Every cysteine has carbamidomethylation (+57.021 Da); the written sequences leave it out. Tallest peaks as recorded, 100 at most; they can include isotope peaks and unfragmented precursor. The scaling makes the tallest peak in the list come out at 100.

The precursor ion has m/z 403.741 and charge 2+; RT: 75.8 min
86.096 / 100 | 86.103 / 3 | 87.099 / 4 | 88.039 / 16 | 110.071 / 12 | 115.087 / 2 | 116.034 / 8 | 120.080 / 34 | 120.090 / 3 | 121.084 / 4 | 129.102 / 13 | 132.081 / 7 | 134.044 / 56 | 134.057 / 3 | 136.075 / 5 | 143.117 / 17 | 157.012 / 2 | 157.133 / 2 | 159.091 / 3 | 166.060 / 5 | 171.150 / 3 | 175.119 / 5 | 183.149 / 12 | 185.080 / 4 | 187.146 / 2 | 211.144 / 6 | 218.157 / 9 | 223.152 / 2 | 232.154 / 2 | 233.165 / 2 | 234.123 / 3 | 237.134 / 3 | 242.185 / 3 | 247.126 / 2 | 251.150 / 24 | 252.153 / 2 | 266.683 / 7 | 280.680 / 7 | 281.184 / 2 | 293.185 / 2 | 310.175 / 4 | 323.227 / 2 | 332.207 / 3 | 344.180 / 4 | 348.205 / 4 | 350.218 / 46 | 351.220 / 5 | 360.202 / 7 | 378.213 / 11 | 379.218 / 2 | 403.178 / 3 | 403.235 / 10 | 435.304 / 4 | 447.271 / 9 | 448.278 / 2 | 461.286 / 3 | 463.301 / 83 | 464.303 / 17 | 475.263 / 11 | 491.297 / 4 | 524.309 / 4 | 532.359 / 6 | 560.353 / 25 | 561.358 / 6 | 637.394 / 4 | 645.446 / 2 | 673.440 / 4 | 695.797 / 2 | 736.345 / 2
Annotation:
m/z 134.044: y1
m/z 247.126: y2
m/z 344.180: y3
m/z 251.150: b2
m/z 350.218: b3
m/z 463.301: b4
m/z 232.154: b4++
m/z 560.353: b5
m/z 280.680: b5++
m/z 673.440: b6
m/z 116.034: y1-H2O
m/z 332.207: b3-H2O
m/z 223.152: a2
m/z 435.304: a4
m/z 532.359: a5
m/z 645.446: a6
m/z 183.149: internal LP-CO
m/z 211.144: internal LP
m/z 237.134: internal HV
m/z 447.271: internal HVLP
m/z 86.096: imm. L/I
m/z 88.039: imm. D
m/z 110.071: imm. H
m/z 87.099: imm. L/I iso1
m/z 252.153: b2 iso1
m/z 281.184: b5++ iso1
m/z 351.220: b3 iso1
m/z 448.278: internal HVLP iso1
m/z 464.303: b4 iso1
m/z 561.358: b5 iso1
Peptide matches:
#1 IHVLPID, probability 90%
Modified residues: none; Chemical formula: C38H63N9O10; Monoisotopic mass: 805.4698 Da; Matched intensity: 69%; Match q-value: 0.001; Observed mass: 805.467 Da; Order not fixed by the main ion series: I1-H2

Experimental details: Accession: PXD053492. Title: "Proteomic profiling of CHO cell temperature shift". The sample was obtained from Cricetulus griseus. Cells were lysed in RIPA buffer with sonication, then digested with trypsin by semi-automated SP3. Peptides were separated by nano C18 reversed-phase LC with a 150 min gradient and analysed by Orbitrap DDA (top 20 HCD) in positive mode. The sample: strain: CHO-K1 (monoclonal antibody producing); material: cells; medium: SFM-II; treatment: temperature shift to 31 °C. For digestion, trypsin was used. The instrument in this experiment was Orbitrap Eclipse; ions were fragmented by HCD.